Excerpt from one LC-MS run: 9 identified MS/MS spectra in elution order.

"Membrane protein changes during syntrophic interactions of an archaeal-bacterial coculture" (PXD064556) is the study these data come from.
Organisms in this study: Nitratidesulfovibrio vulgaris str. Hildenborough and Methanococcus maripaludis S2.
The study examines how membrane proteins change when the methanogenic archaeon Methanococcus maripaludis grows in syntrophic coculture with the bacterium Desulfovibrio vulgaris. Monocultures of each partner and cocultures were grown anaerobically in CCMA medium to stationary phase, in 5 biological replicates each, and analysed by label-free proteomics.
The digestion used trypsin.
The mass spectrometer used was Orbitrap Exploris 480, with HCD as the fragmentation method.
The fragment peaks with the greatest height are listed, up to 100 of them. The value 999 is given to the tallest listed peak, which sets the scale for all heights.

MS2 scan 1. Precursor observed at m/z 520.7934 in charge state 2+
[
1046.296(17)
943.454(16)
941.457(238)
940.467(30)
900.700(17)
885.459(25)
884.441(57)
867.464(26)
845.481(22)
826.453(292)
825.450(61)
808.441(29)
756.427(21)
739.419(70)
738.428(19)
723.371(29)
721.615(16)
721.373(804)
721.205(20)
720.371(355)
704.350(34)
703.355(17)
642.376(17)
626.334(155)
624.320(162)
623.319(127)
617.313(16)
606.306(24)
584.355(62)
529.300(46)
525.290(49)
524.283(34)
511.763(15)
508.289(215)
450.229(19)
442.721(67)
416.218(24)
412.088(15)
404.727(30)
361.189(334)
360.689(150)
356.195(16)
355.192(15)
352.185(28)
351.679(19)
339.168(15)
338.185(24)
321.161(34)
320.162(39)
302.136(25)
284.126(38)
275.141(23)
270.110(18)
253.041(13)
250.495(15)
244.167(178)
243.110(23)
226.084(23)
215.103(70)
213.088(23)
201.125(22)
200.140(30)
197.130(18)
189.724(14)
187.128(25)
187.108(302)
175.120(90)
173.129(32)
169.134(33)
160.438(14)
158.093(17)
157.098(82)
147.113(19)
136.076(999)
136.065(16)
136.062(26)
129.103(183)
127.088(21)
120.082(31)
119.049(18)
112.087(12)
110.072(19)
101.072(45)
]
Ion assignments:
| m/z | ion |
|---|---|
| 147.113 | y1 +K |
| 244.167 | y2 +P |
| 416.218 | y4 +GD |
| 529.300 | y5 +L |
| 756.427 | y7 +NL |
| 157.098 | b2 +GV |
| 867.464 | y8-NH3 |
| 129.103 | a2 |
| 101.072 | imm(Q) |
Candidate: GVQNLLGDPK
Certainty: 90%
Formula: C45H77N13O15; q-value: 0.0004; Protein match: MatE family member (Drug/sodium antiporters) (MMP0166, Q6M0V2); Location: 6-15; Organism: Methanococcus maripaludis
Likely co-fragmented peptide: VGYPDGLYR (2+, m/z 520.27): y1 175.120, b3 320.162, y2 338.185, y4 508.289, y5 623.319, y6 720.371

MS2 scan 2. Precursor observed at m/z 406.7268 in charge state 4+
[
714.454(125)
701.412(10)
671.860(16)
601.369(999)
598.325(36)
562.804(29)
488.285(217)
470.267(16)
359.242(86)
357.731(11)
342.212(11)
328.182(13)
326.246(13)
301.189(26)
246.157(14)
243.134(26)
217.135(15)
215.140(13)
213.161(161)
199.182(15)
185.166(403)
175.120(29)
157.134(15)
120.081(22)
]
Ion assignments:
| m/z | ion |
|---|---|
| 175.120 | y1 +R |
| 701.412 | y5 |
| 470.267 | y7(2+) +TH |
| 562.804 | y9(2+) +GQ |
| 598.325 | y10(2+) +A |
| 671.860 | y11(2+) +F |
| 157.134 | a2 |
| 120.081 | imm(F) |
Candidate: LAPFAGQTHLYHLR
Certainty: 90%
Formula: C76H114N22O18; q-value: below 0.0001; Protein match: Ribosomal RNA small subunit methyltransferase H (rsmH, P62470); Location: 77-90; Organism: Nitratidesulfovibrio vulgaris
Likely co-fragmented peptide: VILEIAR (2+, m/z 407.27): b2 213.161, y2 246.157, b3 326.246, y3 359.242, y4 488.285, y5 601.369, y6 714.454

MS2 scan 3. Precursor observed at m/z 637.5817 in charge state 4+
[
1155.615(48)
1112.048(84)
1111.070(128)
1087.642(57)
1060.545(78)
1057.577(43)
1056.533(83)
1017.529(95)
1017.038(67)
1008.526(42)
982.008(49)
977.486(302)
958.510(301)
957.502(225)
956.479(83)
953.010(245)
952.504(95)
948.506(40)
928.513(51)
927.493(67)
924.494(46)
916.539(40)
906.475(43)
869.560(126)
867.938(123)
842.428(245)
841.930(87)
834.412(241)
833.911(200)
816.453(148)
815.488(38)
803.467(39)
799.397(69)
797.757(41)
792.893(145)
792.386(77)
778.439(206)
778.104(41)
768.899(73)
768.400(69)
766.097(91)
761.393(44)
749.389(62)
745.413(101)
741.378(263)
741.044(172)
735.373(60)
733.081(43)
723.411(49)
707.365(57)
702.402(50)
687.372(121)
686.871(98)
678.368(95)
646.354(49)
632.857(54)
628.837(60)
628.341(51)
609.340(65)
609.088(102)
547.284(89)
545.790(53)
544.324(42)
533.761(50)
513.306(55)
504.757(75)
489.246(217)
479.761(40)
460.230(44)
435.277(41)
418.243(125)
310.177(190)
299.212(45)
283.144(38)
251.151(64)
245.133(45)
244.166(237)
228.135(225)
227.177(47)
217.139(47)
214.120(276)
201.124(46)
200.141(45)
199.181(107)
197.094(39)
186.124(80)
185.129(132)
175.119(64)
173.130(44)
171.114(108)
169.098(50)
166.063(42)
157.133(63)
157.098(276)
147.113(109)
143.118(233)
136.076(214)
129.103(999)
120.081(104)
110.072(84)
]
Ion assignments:
| m/z | ion |
|---|---|
| 147.113 | y1 +K |
| 310.177 | y2 +Y |
| 723.411 | y6 |
| 927.493 | y8 +GF |
| 1056.533 | y9 +E |
| 1155.615 | y10 +V |
| 799.397 | y14(2+) |
| 867.938 | y15(2+) +H |
| 924.494 | y16(2+) +I |
| 1017.038 | y18(2+) +AN |
| 1060.545 | y19(2+) +S |
| 707.365 | y19(3+) |
| 1111.070 | y20(2+) +T |
| 741.044 | y20(3+) |
| 797.757 | y22(3+) +AV |
| 157.098 | b2 +GV |
| 228.135 | b3 +A |
| 1008.526 | y18-NH3(2+) |
| 545.790 | b12-H2O(2+) |
| 129.103 | a2 |
| 200.141 | a3 |
| 299.212 | int. GIK |
| 110.072 | imm(H) |
| 120.081 | imm(F) |
| 136.076 | imm(Y) |
| 741.378 | y20(3+) iso1 |
Candidate: GVAVTSANIHGTHFVEGFGIKDYK
Certainty: 99%
Formula: C116H175N31O34; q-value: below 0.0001; Protein match: Type-2 serine--tRNA ligase (serS, O30520); Location: 439-462; Organism: Methanococcus maripaludis
Likely co-fragmented peptide: VNVSIKPSALYSQAKPVDVEGSVR (4+, m/z 636.60): y1 175.119, b2 214.120, y4 418.243, b5 513.306, y5 547.284, y6 646.354, y9 957.502

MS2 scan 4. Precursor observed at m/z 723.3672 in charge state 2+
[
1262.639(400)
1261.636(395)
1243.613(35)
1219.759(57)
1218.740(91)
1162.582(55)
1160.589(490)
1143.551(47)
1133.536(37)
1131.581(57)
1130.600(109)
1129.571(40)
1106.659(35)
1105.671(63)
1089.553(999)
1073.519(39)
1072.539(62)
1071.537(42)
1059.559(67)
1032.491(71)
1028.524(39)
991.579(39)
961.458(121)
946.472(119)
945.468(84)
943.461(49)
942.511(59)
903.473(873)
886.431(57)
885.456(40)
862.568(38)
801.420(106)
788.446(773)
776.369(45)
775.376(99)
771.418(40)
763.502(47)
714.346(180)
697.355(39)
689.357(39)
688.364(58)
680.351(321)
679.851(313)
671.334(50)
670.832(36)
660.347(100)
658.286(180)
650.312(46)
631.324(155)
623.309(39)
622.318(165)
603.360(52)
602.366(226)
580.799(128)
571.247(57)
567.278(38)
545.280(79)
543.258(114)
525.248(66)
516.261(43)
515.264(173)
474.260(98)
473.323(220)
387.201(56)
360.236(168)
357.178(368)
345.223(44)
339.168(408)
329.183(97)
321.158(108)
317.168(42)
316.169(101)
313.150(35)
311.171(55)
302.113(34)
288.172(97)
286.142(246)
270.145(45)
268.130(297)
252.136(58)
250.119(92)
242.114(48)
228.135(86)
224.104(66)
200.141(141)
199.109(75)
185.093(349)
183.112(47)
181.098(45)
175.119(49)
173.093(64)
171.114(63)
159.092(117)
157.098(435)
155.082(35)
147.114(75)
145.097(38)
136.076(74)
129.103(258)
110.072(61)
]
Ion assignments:
| m/z | ion |
|---|---|
| 147.114 | y1 +K |
| 360.236 | y3 +GR |
| 473.323 | y4 +L |
| 602.366 | y5 +E |
| 788.446 | y6 +W |
| 903.473 | y7 +D |
| 1089.553 | y8 +W |
| 545.280 | y8(2+) |
| 1160.589 | y9 +A |
| 580.799 | y9(2+) |
| 1261.636 | y10 +T |
| 631.324 | y10(2+) |
| 679.851 | y11(2+) +P |
| 185.093 | b2 +SP |
| 286.142 | b3 +T |
| 357.178 | b4 +A |
| 543.258 | b5 +W |
| 658.286 | b6 +D |
| 650.312 | b11(2+) |
| 129.103 | y1-H2O |
| 771.418 | y6-NH3 |
| 885.456 | y7-H2O |
| 1071.537 | y8-H2O |
| 622.318 | y10-H2O(2+) |
| 671.334 | y11-NH3(2+) |
| 268.130 | b3-H2O |
| 339.168 | b4-H2O |
| 525.248 | b5-H2O |
| 157.098 | a2 |
| 329.183 | a4 |
| 515.264 | a5 |
| 145.097 | int. TA-CO |
| 155.082 | int. TA-H2O |
| 171.114 | int. LG |
| 173.093 | int. TA |
| 181.098 | int. PT-H2O |
| 199.109 | int. PT |
| 252.136 | int. PTA-H2O |
| 270.145 | int. PTA |
| 302.113 | int. WD |
| 159.092 | imm(W) |
| 680.351 | y11(2+) iso1 |
| 1262.639 | y10 iso1 |
Candidate: SPTAWDWELGRK
Certainty: 99%
Formula: C66H96N18O19; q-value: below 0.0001; Protein match: Uncharacterized protein (Dvul_2712, A0A0H3ABL8); Location: 3-14; Organism: Nitratidesulfovibrio vulgaris

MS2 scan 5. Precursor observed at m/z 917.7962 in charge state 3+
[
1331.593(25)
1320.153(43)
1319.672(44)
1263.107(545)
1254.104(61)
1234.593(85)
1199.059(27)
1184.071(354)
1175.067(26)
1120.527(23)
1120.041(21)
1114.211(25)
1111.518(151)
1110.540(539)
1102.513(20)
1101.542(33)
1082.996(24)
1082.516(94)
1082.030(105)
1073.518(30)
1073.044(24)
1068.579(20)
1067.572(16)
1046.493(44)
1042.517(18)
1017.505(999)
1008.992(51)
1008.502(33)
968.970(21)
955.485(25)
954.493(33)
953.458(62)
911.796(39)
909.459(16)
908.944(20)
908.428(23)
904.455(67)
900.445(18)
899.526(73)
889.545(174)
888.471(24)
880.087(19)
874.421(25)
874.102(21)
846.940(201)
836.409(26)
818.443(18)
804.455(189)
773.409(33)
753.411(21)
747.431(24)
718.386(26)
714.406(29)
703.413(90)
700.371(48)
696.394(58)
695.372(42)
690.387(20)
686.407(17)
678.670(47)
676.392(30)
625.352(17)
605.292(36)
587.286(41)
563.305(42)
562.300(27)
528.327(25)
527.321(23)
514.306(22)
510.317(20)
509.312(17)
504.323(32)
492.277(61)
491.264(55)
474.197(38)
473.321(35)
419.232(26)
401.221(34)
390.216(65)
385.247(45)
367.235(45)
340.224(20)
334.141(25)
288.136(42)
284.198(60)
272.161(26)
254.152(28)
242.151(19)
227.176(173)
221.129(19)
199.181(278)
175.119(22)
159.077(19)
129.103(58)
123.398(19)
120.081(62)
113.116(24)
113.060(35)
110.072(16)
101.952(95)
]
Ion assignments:
| m/z | ion |
|---|---|
| 473.321 | y4 |
| 703.413 | y6 +TE |
| 818.443 | y7 +D |
| 773.409 | y14(2+) |
| 846.940 | y15(2+) +F |
| 904.455 | y16(2+) +D |
| 968.970 | y17(2+) +E |
| 1017.505 | y18(2+) +P |
| 1082.030 | y19(2+) +E |
| 1110.540 | y20(2+) +G |
| 1184.071 | y21(2+) +F |
| 1234.593 | y22(2+) +T |
| 1263.107 | y23(2+) +G |
| 227.176 | b2 +IL |
| 284.198 | b3 +G |
| 385.247 | b4 +T |
| 718.386 | b7 +FGE |
| 129.103 | y1-H2O |
| 1008.502 | y18-H2O(2+) |
| 1008.992 | y18-NH3(2+) |
| 1073.518 | y19-NH3(2+) |
| 1101.542 | y20-H2O(2+) |
| 1175.067 | y21-H2O(2+) |
| 1254.104 | y23-H2O(2+) |
| 367.235 | b4-H2O |
| 514.306 | b5-H2O |
| 700.371 | b7-H2O |
| 199.181 | a2 |
| 690.387 | a7 |
| 911.796 | prec-H2O(3+) |
| 159.077 | int. GT |
| 254.152 | int. LGT-H2O |
| 272.161 | int. LGT |
| 334.141 | int. FGE |
| 419.232 | int. LGTF |
| 120.081 | imm(F) |
Candidate: ILGTFGEPEDFGVATRNEDTELRGK
Certainty: 99%
Formula: C119H187N33O42; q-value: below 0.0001; Protein match: Amino acid ABC transporter, periplasmic amino acid-binding protein (DVU_0386, Q72F29); Location: 200-224; Organism: Nitratidesulfovibrio vulgaris

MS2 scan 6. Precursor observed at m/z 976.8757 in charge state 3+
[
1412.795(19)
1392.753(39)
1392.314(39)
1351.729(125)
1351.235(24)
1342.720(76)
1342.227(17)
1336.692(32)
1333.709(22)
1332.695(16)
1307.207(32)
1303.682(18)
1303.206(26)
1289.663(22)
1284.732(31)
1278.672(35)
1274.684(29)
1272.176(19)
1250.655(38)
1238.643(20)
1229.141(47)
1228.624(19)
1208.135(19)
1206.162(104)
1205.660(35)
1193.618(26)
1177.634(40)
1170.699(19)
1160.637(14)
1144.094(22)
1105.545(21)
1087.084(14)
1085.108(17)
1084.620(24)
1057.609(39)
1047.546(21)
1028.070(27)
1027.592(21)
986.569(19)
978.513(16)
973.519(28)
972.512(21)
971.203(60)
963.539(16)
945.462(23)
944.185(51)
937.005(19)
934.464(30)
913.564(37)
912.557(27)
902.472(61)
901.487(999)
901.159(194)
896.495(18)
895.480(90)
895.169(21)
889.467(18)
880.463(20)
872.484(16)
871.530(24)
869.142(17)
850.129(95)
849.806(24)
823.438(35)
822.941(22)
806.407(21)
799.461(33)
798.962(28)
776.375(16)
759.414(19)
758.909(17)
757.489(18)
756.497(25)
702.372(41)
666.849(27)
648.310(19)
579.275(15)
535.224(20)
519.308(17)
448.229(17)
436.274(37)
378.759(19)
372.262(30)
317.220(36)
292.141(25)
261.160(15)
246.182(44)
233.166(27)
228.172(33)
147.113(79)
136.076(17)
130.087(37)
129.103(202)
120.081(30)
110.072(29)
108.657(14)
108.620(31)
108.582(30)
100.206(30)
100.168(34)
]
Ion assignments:
| m/z | ion |
|---|---|
| 147.113 | y1 +K |
| 246.182 | y2 +V |
| 317.220 | y3 +A |
| 378.759 | y7(2+) |
| 871.530 | y8 +D |
| 436.274 | y8(2+) |
| 986.569 | y9 +D |
| 1057.609 | y10 +A |
| 1170.699 | y11 +L |
| 1284.732 | y12 +N |
| 1412.795 | y13 +Q |
| 798.962 | y15(2+) +AL |
| 963.539 | y18(2+) +LTD |
| 1205.660 | y23(2+) |
| 1351.235 | y26(2+) +PGH |
| 228.172 | b2 +VK |
| 519.308 | b5 +PGH |
| 1332.695 | b13 |
| 666.849 | b13(2+) |
| 702.372 | b14(2+) +A |
| 758.909 | b15(2+) +L |
| 822.941 | b16(2+) +Q |
| 1193.618 | b23(2+) |
| 1342.227 | b26(2+) +LLA |
| 129.103 | y1-H2O |
| 130.087 | y1-NH3 |
| 1342.720 | y26-NH3(2+) |
| 1333.709 | b26-NH3(2+) |
| 971.203 | prec-NH3(3+) |
| 292.141 | int. PGH |
| 110.072 | imm(H) |
| 759.414 | b15(2+) iso1 |
| 799.461 | y15(2+) iso1 |
| 823.438 | b16(2+) iso1 |
Candidate: VKPGHGGEIQLTDALQNLADDRGLLAVK
Certainty: 99%
Formula: C127H214N38O41; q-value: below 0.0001; Protein match: UTP--glucose-1-phosphate uridylyltransferase (galU, Q72CK0); Location: 221-248; Organism: Nitratidesulfovibrio vulgaris

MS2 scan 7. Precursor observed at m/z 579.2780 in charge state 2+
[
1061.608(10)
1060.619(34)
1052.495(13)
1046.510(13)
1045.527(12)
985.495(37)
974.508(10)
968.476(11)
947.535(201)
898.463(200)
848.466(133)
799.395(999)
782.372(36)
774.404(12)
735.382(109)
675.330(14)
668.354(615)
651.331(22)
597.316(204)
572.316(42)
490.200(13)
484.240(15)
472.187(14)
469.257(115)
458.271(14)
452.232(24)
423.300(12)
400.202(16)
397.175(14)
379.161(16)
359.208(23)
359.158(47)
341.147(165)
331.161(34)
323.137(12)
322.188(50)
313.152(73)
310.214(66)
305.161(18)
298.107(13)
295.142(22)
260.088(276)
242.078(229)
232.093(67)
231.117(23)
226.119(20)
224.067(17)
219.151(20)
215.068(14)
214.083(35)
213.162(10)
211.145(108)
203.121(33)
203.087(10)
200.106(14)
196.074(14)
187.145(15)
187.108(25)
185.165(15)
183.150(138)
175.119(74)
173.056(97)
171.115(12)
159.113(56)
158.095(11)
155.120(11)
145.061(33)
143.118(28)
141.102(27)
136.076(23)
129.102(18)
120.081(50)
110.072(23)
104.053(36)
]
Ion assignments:
| m/z | ion |
|---|---|
| 175.119 | y1 +R |
| 322.188 | y2 +F |
| 469.257 | y3 +F |
| 597.316 | y4 +Q |
| 668.354 | y5 +A |
| 799.395 | y6 +M |
| 400.202 | y6(2+) |
| 898.463 | y7 +V |
| 985.495 | y8 +S |
| 173.056 | b2 +DG |
| 260.088 | b3 +S |
| 359.158 | b4 +V |
| 490.200 | b5 +M |
| 158.095 | y1-NH3 |
| 305.161 | y2-NH3 |
| 452.232 | y3-NH3 |
| 651.331 | y5-NH3 |
| 782.372 | y6-NH3 |
| 968.476 | y8-NH3 |
| 242.078 | b3-H2O |
| 341.147 | b4-H2O |
| 472.187 | b5-H2O |
| 145.061 | a2 |
| 232.093 | a3 |
| 331.161 | a4 |
| 159.113 | int. SV-CO |
| 187.108 | int. SV |
| 200.106 | int. AQ |
| 203.087 | int. MA |
| 203.121 | int. VM-CO |
| 231.117 | int. VM |
| 104.053 | imm(M) |
| 120.081 | imm(F) |
Candidate: DGSVMAQFFR
Certainty: 99%
Formula: C51H76N14O15S; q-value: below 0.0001; Protein match: Penicillin-binding protein 1A (DVU_0633, Q72EE5); Location: 55-64; Organism: Nitratidesulfovibrio vulgaris

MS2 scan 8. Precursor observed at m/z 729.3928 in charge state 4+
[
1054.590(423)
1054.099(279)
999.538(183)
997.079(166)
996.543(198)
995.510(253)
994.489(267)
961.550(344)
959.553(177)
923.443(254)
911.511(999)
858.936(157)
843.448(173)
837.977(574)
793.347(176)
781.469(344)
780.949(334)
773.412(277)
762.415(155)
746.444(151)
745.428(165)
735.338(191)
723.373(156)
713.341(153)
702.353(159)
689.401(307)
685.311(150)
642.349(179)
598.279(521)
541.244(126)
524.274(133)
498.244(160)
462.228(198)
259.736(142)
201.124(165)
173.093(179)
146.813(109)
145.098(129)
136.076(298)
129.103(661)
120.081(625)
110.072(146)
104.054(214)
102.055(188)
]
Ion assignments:
| m/z | ion |
|---|---|
| 642.349 | y5 |
| 745.428 | y13(2+) |
| 780.949 | y14(2+) +A |
| 837.977 | y15(2+) +N |
| 911.511 | y16(2+) +F |
| 996.543 | y18(2+) +AV |
| 541.244 | b6 |
| 598.279 | b7 +G |
| 923.443 | b10 +PID |
| 462.228 | b10(2+) |
| 994.489 | b11 +A |
| 713.341 | b15(2+) |
| 999.538 | b21-H2O(2+) |
| 102.055 | imm(E) |
| 110.072 | imm(H) |
| 120.081 | imm(F) |
Candidate: HAGFGAGPIDAVFNAIAHIVGRTPQLER
Certainty: 90%
Formula: C131H204N40O36; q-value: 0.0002; Protein match: 2-isopropylmalate synthase (leuA, Q726X5); Location: 421-448; Organism: Nitratidesulfovibrio vulgaris

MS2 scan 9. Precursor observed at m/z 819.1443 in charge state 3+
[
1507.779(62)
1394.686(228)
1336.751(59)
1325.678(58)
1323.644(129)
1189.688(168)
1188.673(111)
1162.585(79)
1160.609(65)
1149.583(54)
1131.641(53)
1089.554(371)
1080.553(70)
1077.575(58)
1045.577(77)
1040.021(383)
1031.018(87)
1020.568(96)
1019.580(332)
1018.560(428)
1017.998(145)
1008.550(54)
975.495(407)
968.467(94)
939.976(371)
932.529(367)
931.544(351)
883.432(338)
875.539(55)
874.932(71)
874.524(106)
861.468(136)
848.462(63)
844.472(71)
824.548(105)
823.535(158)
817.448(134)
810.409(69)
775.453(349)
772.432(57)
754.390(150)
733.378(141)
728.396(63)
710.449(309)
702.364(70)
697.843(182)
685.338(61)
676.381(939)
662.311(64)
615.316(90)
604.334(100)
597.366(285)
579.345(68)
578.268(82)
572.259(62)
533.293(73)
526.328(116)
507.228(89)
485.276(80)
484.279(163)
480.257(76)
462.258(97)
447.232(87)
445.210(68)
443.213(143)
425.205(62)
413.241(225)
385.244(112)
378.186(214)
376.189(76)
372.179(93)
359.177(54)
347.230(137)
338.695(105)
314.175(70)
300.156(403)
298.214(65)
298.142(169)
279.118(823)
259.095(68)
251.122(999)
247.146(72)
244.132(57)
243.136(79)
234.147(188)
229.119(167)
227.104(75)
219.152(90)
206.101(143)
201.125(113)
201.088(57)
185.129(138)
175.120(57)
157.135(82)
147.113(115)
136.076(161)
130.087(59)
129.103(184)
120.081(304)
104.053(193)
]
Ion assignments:
| m/z | ion |
|---|---|
| 175.120 | y1 +R |
| 480.257 | y4 +FTG |
| 676.381 | y6 +PV |
| 338.695 | y6(2+) |
| 775.453 | y7 +V |
| 874.524 | y8 +V |
| 931.544 | y9 +G |
| 1018.560 | y10 +S |
| 1131.641 | y11 +L |
| 1188.673 | y12 +G |
| 185.129 | b2 +IA |
| 300.156 | b3 +D |
| 413.241 | b4 +L |
| 526.328 | b5 +L |
| 597.366 | b6 +A |
| 710.449 | b7 +L |
| 823.535 | b8 +L |
| 579.345 | b6-H2O |
| 157.135 | a2 |
| 385.244 | a4 |
| 244.132 | int. SGV |
| 298.142 | int. PEA |
| 298.214 | int. LLA |
| 445.210 | int. PEAF |
| 615.316 | int. PEAFGL |
| 120.081 | imm(F) |
Candidate: IADLLALLPEAFGLSGVVPVFTGR
Certainty: 99%
Formula: C116H187N27O31; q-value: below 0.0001; Protein match: NAD-dependent epimerase/dehydratase family protein (DVU_2996, Q726W0); Location: 237-260; Organism: Nitratidesulfovibrio vulgaris
Likely co-fragmented peptide: M(ox)FVEALEEIAM(ox)DIAKEAADLSK (3+, m/z 819.41): y1 147.113, y2 234.147, y3 347.230, y4 462.258, y5 533.293, y6 604.334, y7 733.378, y8 861.468